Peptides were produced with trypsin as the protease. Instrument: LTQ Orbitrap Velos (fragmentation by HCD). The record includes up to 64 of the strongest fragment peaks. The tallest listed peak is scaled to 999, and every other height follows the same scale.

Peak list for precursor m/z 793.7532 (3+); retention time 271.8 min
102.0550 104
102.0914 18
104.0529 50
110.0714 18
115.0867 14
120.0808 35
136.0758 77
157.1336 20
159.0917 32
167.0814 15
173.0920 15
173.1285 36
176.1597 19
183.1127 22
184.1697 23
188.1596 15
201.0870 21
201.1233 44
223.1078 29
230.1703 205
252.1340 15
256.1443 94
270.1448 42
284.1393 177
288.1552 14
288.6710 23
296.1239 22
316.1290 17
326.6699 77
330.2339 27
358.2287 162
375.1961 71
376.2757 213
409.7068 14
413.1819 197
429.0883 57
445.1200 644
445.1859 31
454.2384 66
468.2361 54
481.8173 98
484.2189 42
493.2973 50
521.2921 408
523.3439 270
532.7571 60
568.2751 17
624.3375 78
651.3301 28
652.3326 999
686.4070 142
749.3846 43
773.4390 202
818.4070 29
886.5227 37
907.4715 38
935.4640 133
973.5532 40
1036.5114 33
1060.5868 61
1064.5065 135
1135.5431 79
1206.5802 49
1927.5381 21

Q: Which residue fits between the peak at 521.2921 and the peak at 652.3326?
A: A difference of 131.0405 is observed; it matches methionine (M), residue mass 131.0405.

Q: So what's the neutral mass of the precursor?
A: In daltons, 2378.238, from (m/z − 1.00728) × 3.

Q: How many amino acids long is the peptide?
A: 16 residues long.

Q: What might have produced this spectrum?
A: (+229.16)-QYMPWEAALSSLSYFK(+229.16) (prob. 99%)

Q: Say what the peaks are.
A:
102.0550	E immonium
104.0529	M immonium
120.0808	F immonium
136.0758	Y immonium
159.0917	W immonium
173.0920	internal EA-CO
173.1285	internal LS-CO
183.1127	internal LS-H2O
201.0870	internal EA
201.1233	internal LS
230.1703	cleaved tag
256.1443	internal PW-CO
270.1448	internal LSS-H2O
284.1393	internal PW
288.1552	internal LSS
316.1290	internal WE
330.2339	a1
358.2287	b1
376.2757	y1
413.1819	internal PWE
484.2189	internal PWEA
493.2973	a2
521.2921	b2
523.3439	y2
624.3375	a3
652.3326	b3
686.4070	y3
749.3846	b4
773.4390	y4
886.5227	y5
907.4715	a5
935.4640	b5
973.5532	y6
1036.5114	a6
1060.5868	y7
1064.5065	b6
1135.5431	b7
1206.5802	b8